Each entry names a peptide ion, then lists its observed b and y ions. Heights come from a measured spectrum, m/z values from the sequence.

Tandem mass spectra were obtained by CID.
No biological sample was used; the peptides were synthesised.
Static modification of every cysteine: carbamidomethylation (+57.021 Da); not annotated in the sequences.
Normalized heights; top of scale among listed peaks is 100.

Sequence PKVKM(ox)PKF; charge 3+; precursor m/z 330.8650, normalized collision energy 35
<166.086, 23> y1
<226.155, 18> b2
<227.163, 8> b4(2+)
<269.638, 8> y4(2+)
<294.181, 8> y2
<300.681, 21> b5(2+)
<325.223, 100> b3
<349.207, 5> b6(2+)
<383.220, 33> y6(2+)
<391.234, 23> y3
<413.254, 28> b7(2+)
<447.267, 43> y7(2+)
<453.318, 11> b4
<538.269, 5> y4
<600.354, 5> b5

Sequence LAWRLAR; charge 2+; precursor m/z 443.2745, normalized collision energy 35
<175.119, 77> y1
<185.128, 26> b2
<246.156, 16> y2
<258.174, 10> y4(2+)
<264.158, 1> b4(2+)
<351.214, 38> y5(2+)
<356.219, 9> b6(2+)
<359.240, 54> y3
<371.208, 10> b3
<386.732, 48> y6(2+)
<515.341, 6> y4
<527.309, 32> b4
<640.393, 17> b5
<701.421, 11> y5
<711.430, 100> b6
<772.458, 2> y6

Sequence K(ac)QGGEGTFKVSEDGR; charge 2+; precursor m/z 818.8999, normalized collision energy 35
<232.140, 10> y2
<299.171, 16> b2
<347.167, 9> y3
<350.667, 3> b7(2+)
<356.193, 7> b3
<395.706, 3> y7(2+)
<413.214, 3> b4
<424.201, 4> b8(2+)
<469.241, 12> y8(2+)
<476.210, 9> y4
<488.248, 4> b9(2+)
<519.764, 3> y9(2+)
<537.783, 5> b10(2+)
<542.257, 21> b5
<548.275, 11> y10(2+)
<563.242, 100> y5
<599.278, 16> b6
<612.796, 6> y11(2+)
<641.307, 9> y12(2+)
<662.310, 50> y6
<669.818, 63> y13(2+)
<700.326, 11> b7
<703.333, 12> b13(2+)
<731.844, 12> b14(2+)
<733.847, 21> y14(2+)
<790.405, 66> y7
<847.394, 7> b8
<937.474, 31> y8
<975.489, 23> b9
<1038.521, 16> y9
<1074.558, 55> b10
<1095.543, 66> y10
<1161.590, 8> b11
<1224.585, 9> y11
<1281.607, 18> y12
<1290.632, 10> b12
<1338.628, 68> y13
<1405.659, 82> b13
<1462.681, 6> b14

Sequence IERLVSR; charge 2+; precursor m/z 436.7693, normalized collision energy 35
<175.119, 19> y1
<243.134, 8> b2
<262.151, 10> y2
<306.197, 3> b5(2+)
<315.706, 100> y5(2+)
<349.713, 2> b6(2+)
<361.219, 14> y3
<380.227, 10> y6(2+)
<399.235, 14> b3
<474.303, 37> y4
<512.319, 5> b4
<611.388, 23> b5
<630.405, 10> y5
<698.420, 19> b6

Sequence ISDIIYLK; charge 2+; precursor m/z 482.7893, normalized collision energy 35
<147.113, 2> y1
<201.123, 24> b2
<260.197, 3> y2
<316.150, 9> b3
<423.260, 16> y3
<429.234, 11> b4
<536.344, 24> y4
<542.318, 7> b5
<649.428, 15> y5
<705.382, 4> b6
<764.455, 100> y6
<818.466, 5> b7
<851.487, 57> y7

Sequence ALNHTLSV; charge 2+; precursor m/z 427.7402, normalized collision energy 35
<185.128, 8> b2
<205.118, 69> y2
<318.202, 2> y3
<325.685, 2> b6(2+)
<369.201, 27> b7(2+)
<392.222, 5> y7(2+)
<419.250, 35> y4
<436.230, 3> b4
<537.278, 5> b5
<556.309, 2> y5
<650.362, 100> b6
<670.352, 23> y6
<737.394, 73> b7

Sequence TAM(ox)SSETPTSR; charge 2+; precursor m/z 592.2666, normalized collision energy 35
<173.092, 1> b2
<175.119, 3> y1
<262.151, 5> y2
<320.127, 7> b3
<363.199, 2> y3
<389.190, 4> y7(2+)
<407.159, 9> b4
<432.707, 3> y8(2+)
<460.251, 64> y4
<494.192, 11> b5
<506.224, 100> y9(2+)
<541.743, 11> y10(2+)
<561.299, 50> y5
<623.234, 9> b6
<690.342, 35> y6
<724.282, 19> b7
<777.374, 26> y7
<821.335, 1> b8
<864.406, 51> y8
<922.382, 7> b9
<1009.414, 7> b10
<1011.441, 10> y9

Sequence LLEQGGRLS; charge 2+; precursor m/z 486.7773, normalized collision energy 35
<219.134, 7> y2
<227.175, 55> b2
<245.143, 1> y5(2+)
<309.172, 2> y6(2+)
<356.218, 32> b3
<373.693, 39> y7(2+)
<375.235, 8> y3
<377.714, 11> b7(2+)
<430.235, 15> y8(2+)
<432.257, 20> y4
<434.256, 39> b8(2+)
<489.278, 1> y5
<541.298, 11> b5
<598.320, 1> b6
<617.337, 53> y6
<746.379, 100> y7
<754.421, 16> b7
<859.463, 4> y8
<867.505, 2> b8

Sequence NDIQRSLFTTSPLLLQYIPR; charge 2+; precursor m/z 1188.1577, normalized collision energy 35
<627.321, 1> b5
<676.378, 2> y5
<680.846, 1> b12(2+)
<714.353, 1> b6
<789.462, 2> y6
<827.437, 1> b7
<902.546, 4> y7
<914.502, 2> b16(2+)
<953.051, 3> y16(2+)
<974.505, 6> b8
<996.033, 2> b17(2+)
<1015.630, 4> y8
<1017.081, 3> y17(2+)
<1052.575, 54> b18(2+)
<1073.623, 100> y18(2+)
<1075.553, 6> b9
<1101.102, 2> b19(2+)
<1112.683, 11> y9
<1176.601, 1> b10
<1199.715, 4> y10
<1263.633, 2> b11
<1300.762, 4> y11
<1401.810, 6> y12
<1473.770, 1> b13
<1548.878, 6> y13
<1586.854, 2> b14
<1661.963, 4> y14
<1699.938, 2> b15
<1748.995, 7> y15
<1827.996, 1> b16
<1991.060, 1> b17

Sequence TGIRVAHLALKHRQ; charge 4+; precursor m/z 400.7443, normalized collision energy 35
<147.076, 2> y1
<159.076, 2> b2
<220.622, 34> y3(2+)
<251.489, 1> y6(3+)
<284.669, 2> y4(2+)
<299.687, 1> b6(2+)
<303.178, 8> y2
<334.870, 12> y8(3+)
<341.211, 4> y5(2+)
<368.217, 18> b7(2+)
<376.730, 9> y6(2+)
<387.580, 5> b11(3+)
<391.572, 14> y10(3+)
<424.759, 13> b8(2+)
<428.262, 2> b4
<433.272, 26> y7(2+)
<440.236, 33> y3
<443.606, 10> y11(3+)
<460.277, 20> b9(2+)
<481.300, 21> y12(3+)
<485.300, 3> b13(3+)
<500.307, 100> y13(3+)
<501.801, 24> y8(2+)
<516.819, 15> b10(2+)
<527.330, 7> b5
<537.320, 3> y9(2+)
<568.331, 5> y4
<580.867, 8> b11(2+)
<586.854, 1> y10(2+)
<598.367, 6> b6
<681.415, 3> y5
<735.426, 2> b7
<752.453, 2> y6
<919.547, 1> b9

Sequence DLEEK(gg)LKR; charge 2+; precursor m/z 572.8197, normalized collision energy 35
<175.119, 14> y1
<229.118, 9> b2
<303.214, 13> y2
<329.722, 5> y4(2+)
<358.161, 5> b3
<394.243, 16> y5(2+)
<416.298, 18> y3
<421.716, 3> b6(2+)
<458.764, 37> y6(2+)
<485.764, 4> b7(2+)
<487.203, 7> b4
<515.306, 100> y7(2+)
<658.436, 25> y4
<729.341, 6> b5
<787.478, 30> y5
<842.425, 11> b6
<916.521, 20> y6
<970.520, 7> b7